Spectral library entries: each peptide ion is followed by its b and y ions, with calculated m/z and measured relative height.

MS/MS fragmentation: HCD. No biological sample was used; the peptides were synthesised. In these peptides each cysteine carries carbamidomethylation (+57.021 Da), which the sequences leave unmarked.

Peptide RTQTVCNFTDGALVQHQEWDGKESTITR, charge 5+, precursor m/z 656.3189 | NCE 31
	175.12;106 y1
	244.13;179 b4++
	258.16;44 b2
	276.17;59 y2
	293.67;125 b5++
	373.68;30 b6++
	386.21;213 b3
	389.25;53 y3
	417.74;61 y7++
	430.71;43 b7++
	446.25;378 y8++
	487.26;652 b4
	490.30;44 y4
	503.76;60 y9++
	504.24;312 b8++
	529.59;41 y13+++
	554.76;120 b9++
	572.28;32 y14+++
	577.33;265 y5
	586.33;1000 b5
	596.80;142 y10++
	605.30;138 y15+++
	610.30;52 b16+++
	642.99;158 y16+++
	661.32;64 y11++
	666.67;51 y17+++
	685.68;466 y18+++
	706.37;422 y6
	724.02;604 y19+++
	725.35;157 y12++
	746.36;293 b6
	757.70;620 y20+++
	758.02;750 b19+++
	793.88;365 y13++
	806.73;110 y21+++
	857.91;264 y14++
	860.40;582 b7
	891.49;179 y8
	907.45;358 y15++
	963.99;275 y16++
	999.51;65 y17++
	1006.52;105 y9
	1007.47;140 b8
	1007.48;140 y26+++
	1028.02;182 y18++
	1085.53;183 y19++
	1136.05;116 y20++
	1136.53;126 b19++
	1192.60;65 y10
	1209.59;54 y21++
	1321.64;65 y11
	1449.70;60 y12

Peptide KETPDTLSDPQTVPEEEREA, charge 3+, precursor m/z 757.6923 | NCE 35
	359.19;68 b3
	375.20;52 y3
	430.19;272 y7++
	504.24;98 y4
	571.27;50 b5
	633.28;112 y5
	657.31;40 b12++
	672.32;49 b6
	762.33;112 y6
	785.40;66 b7
	859.38;1000 y7
	872.44;31 b8
	958.45;62 y8
	987.46;298 b9
	1059.50;71 y9

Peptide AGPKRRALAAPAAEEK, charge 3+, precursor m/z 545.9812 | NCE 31
	147.11;162 y1
	276.16;215 y2
	322.67;5 y6++
	333.71;20 b6++
	369.23;12 b7++
	405.20;18 y3
	425.77;10 b8++
	461.29;13 b9++
	476.24;9 y4
	496.81;36 b10++
	545.34;35 b11++
	563.81;6 y11++
	580.85;119 b12++
	616.37;262 b13++
	644.33;22 y6
	680.89;1000 b14++
	715.36;7 y7
	745.42;530 b15++
	754.44;114 y14++

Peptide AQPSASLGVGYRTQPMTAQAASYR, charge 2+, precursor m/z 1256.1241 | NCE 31
	175.12;1000 y1
	200.10;608 b2
	338.18;138 y2
	425.21;204 y3
	496.25;191 y4
	542.26;122 b6
	567.29;300 y5
	766.38;160 y7
	1064.53;185 y20++
	1095.53;642 y10
	1156.58;257 y22++
	1223.58;270 y11
	1324.63;309 y12
	1416.72;212 b14

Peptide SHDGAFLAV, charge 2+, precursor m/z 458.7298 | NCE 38
	118.09;831 y1
	189.12;503 y2
	225.10;541 b2
	340.13;246 b3
	397.15;196 b4
	468.18;1000 b5
	615.25;887 b6
	728.34;170 b7